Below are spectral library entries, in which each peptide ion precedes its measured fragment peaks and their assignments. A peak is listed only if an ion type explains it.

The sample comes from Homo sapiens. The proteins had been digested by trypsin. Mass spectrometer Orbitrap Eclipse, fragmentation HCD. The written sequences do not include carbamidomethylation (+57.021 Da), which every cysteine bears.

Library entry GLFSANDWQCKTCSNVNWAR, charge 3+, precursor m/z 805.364
120.0800: I = 100 <F immonium>
143.1171: I = 54 <a2>
159.0911: I = 10 <W immonium>
171.1121: I = 22 <b2>
175.1181: I = 14 <y1>
207.1123: I = 11 <int. FS-CO>
217.0962: I = 11 <int. FS-H2O>
235.1069: I = 12 <int. FS>
246.1558: I = 13 <y2>
289.1328: I = 11 <int. CK>
301.1154: I = 6 <int. AND>
315.1456: I = 5 <int. WQ>
318.1808: I = 13 <b3>
387.2029: I = 6 <b4-H2O>
388.1467: I = 8 <int. SAND>
405.2127: I = 7 <b4>
416.1567: I = 6 <int. NDW>
432.2351: I = 12 <y3>
458.2402: I = 4 <b5-H2O>
546.2771: I = 32 <y4>
618.3003: I = 8 <y10^2>
618.8023: I = 9 <y10^2 iso1>
645.3466: I = 15 <y5>
688.2975: I = 4 <b7-NH3>
698.3157: I = 22 <y11^2>
753.3407: I = 10 <y12-H2O^2>
753.8358: I = 18 <y12-NH3^2>
759.3874: I = 17 <y6>
762.3451: I = 12 <y12^2>
846.4177: I = 40 <y7>
846.8742: I = 7 <y13-NH3^2>
855.3842: I = 41 <y13^2>
912.8980: I = 22 <y14^2>
961.4079: I = 13 <y15-NH3^2>
969.9194: I = 50 <y15^2>
996.9292: I = 7 <y16-NH3^2>
997.4293: I = 9 <y16-NH3^2 iso1>
1005.4372: I = 43 <y16^2>
1006.4459: I = 77 <y8>
1039.9529: I = 8 <y17-H2O^2>
1040.4440: I = 21 <y17-NH3^2>
1048.9535: I = 82 <y17^2>
1089.4851: I = 5 <y9-H2O>
1107.4978: I = 65 <y9>
1113.4840: I = 5 <y18-H2O^2>
1113.9777: I = 14 <y18-NH3^2>
1122.4888: I = 42 <y18^2>
1235.5924: I = 22 <y10>
1395.6230: I = 35 <y11>
1506.6448: I = 5 <y12-NH3>
1523.6776: I = 15 <y12>
Probability correct: 0.99

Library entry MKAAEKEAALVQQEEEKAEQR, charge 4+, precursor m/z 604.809
175.1192: I = 7 <y1>
228.1341: I = 9 <int. VQ>
260.1430: I = 16 <b2>
303.1783: I = 17 <y2>
331.1782: I = 7 <b3>
436.2226: I = 12 <y7-H2O^2>
458.5616: I = 9 <y11^3>
503.2577: I = 18 <y4>
522.2812: I = 8 <b10^2>
565.2622: I = 12 <y9-NH3^2>
573.7766: I = 9 <y9^2>
600.3033: I = 12 <parent-H2O^4>
600.5598: I = 8 <parent-NH3^4>
628.7994: I = 12 <y10-H2O^2>
629.2974: I = 45 <y10-NH3^2>
631.3527: I = 9 <y5>
637.8052: I = 23 <y10^2>
659.3531: I = 7 <b6>
687.3420: I = 57 <y11^2>
696.0190: I = 15 <y18^3>
719.7004: I = 100 <y19^3>
743.8798: I = 23 <y12^2>
744.3831: I = 29 <y12^2 iso1>
760.4003: I = 10 <y6>
762.3989: I = 25 <y20^3>
779.3945: I = 25 <y13^2>
814.9210: I = 22 <y14^2>
879.4435: I = 19 <y15^2>
889.4409: I = 15 <y7>
1018.4811: I = 15 <y8>
1043.5599: I = 9 <b10>
1146.5277: I = 15 <y9>
1274.6154: I = 11 <y10>
Probability correct: 0.99